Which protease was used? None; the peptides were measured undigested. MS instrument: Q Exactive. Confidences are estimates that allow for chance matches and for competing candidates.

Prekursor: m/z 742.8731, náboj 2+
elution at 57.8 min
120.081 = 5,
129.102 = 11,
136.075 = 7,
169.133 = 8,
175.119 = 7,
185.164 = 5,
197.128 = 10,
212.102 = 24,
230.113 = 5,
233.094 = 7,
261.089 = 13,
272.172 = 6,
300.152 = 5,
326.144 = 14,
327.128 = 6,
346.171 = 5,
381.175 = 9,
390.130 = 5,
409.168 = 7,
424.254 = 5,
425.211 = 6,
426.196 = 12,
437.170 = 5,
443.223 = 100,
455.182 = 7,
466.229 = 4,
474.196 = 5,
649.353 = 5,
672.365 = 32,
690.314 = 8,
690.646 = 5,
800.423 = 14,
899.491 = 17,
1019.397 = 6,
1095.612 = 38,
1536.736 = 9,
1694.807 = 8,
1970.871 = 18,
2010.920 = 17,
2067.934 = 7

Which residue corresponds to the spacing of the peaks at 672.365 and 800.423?
Delta = 128.058; match: glutamine (Q) (residue mass 128.059).

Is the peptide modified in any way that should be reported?
None.

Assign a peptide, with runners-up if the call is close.
MEEPVVQPSVVDR (very strong)

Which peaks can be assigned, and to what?
175.119 (y1); 233.094 (a2); 261.089 (b2); 390.130 (b3); 424.254 (int. PVVQ); 672.365 (y6); 800.423 (y7); 899.491 (y8); 1095.612 (y10)

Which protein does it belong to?
Perilipin-3 (Plin3, Q9DBG5), residues 16 to 28.

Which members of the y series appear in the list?
y1, y6, y7, y8 and y10.